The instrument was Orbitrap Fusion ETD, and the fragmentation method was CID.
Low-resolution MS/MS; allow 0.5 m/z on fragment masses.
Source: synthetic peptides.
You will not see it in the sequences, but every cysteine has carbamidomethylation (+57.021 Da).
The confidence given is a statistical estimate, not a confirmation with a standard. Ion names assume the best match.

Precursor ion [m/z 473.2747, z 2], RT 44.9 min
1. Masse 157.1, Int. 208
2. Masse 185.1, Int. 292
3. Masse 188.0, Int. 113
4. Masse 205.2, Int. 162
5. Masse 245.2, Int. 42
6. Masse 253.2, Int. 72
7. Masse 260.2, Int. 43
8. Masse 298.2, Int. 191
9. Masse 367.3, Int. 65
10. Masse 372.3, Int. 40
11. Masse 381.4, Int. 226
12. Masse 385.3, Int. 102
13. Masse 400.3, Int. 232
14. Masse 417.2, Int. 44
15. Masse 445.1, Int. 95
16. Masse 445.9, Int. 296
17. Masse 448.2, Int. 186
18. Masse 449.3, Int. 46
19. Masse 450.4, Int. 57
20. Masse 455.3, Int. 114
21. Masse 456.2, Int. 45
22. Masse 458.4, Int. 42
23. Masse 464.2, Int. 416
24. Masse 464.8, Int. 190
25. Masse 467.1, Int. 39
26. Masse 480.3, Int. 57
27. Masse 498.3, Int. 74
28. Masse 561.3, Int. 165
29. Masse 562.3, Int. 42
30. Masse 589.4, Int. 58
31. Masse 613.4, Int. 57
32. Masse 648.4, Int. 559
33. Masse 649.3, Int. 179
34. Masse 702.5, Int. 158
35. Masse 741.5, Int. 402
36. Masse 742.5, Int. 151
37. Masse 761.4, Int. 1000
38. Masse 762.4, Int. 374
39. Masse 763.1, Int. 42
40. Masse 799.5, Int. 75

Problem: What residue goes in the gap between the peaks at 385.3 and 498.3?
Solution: The gap equals 113.0 and corresponds to leucine or isoleucine (L/I), which has a residue mass of 113.1.

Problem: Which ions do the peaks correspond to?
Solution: 205.2: y1 +W, 448.2: y3 +DK, 561.3: y4 +L, 648.4: y5 +S, 761.4: y6 +L, 381.4: y6^2, 185.1: b2 +AI, 298.2: b3 +L, 385.3: b4 +S, 498.3: b5 +L, 613.4: b6 +D, 741.5: b7 +K, 367.3: b4-H2O, 480.3: b5-H2O, 157.1: a2, 464.2: precursor-H2O^2, 449.3: y3 13C, 562.3: y4 13C, 649.3: y5 13C, 742.5: b7 13C, 762.4: y6 13C

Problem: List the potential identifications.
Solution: AILSLDKW (near certain, 99%)

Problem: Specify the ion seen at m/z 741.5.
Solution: The signal at m/z 741.5 corresponds to b7, namely the first 7 residues (AILSLDK), charge 1+.